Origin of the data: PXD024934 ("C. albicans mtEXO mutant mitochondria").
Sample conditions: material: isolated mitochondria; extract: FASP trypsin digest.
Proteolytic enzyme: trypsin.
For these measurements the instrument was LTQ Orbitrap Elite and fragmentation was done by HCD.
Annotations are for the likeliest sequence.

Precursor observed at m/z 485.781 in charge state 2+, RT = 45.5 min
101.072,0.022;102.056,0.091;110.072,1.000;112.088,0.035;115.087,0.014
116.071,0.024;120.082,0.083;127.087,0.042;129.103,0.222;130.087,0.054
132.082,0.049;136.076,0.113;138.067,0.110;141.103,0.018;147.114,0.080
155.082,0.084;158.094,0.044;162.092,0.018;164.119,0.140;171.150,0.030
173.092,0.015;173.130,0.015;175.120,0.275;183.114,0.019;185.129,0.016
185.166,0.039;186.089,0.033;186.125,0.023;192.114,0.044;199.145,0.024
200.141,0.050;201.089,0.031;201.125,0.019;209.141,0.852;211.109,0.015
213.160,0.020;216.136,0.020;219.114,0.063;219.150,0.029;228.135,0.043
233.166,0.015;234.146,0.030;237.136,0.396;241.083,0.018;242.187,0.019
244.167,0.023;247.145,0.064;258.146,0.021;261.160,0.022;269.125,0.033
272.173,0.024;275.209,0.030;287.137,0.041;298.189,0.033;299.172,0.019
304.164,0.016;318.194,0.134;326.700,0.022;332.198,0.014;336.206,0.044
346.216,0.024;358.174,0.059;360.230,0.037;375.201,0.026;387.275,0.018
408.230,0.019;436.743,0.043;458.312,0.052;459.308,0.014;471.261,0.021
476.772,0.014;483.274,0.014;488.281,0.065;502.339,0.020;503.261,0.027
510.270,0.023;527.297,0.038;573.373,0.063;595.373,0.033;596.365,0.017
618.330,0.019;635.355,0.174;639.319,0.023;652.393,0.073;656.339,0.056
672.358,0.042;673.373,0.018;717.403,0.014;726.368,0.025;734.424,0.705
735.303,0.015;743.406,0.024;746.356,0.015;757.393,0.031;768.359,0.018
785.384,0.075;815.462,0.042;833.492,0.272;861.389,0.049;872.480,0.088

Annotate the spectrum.
y1+ +R (175.120) | y2+ +E (304.164) | y3+ +A (375.201) | y4+ +L (488.281) | y5+ +F (635.355) | y6+ +V (734.424) | y7+ +V (833.492) | b2+ +HV (237.136) | b3+ +V (336.206) | b4+ +F (483.274) | b5+ +L (596.365) | y1-NH3+ (158.094) | y2-NH3+ (287.137) | y3-NH3+ (358.174) | y4-NH3+ (471.261) | y5-NH3+ (618.330) | y6-NH3+ (717.403) | b3-H2O+ (318.194) | a2+ (209.141) | precursor-H2O++ (476.772) | internal-VV-CO (171.150) | internal-AE-CO (173.092) | internal-LA (185.129) | internal-VV (199.145) | internal-AE (201.089) | internal-VF-CO (219.150) | internal-FL-CO (233.166) | internal-VF (247.145) | internal-FL (261.160) | internal-FLA (332.198) | internal-VVF (346.216) | internal-VFL (360.230) | immonium E (102.056) | immonium H (110.072) | immonium R-NH3 (112.088) | immonium F (120.082)

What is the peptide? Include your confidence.
HVVFLAER (confidence 0.99)

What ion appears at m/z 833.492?
The peak at m/z 833.492 comes from y7+, that is, the last 7 residues (VVFLAER), charge 1+.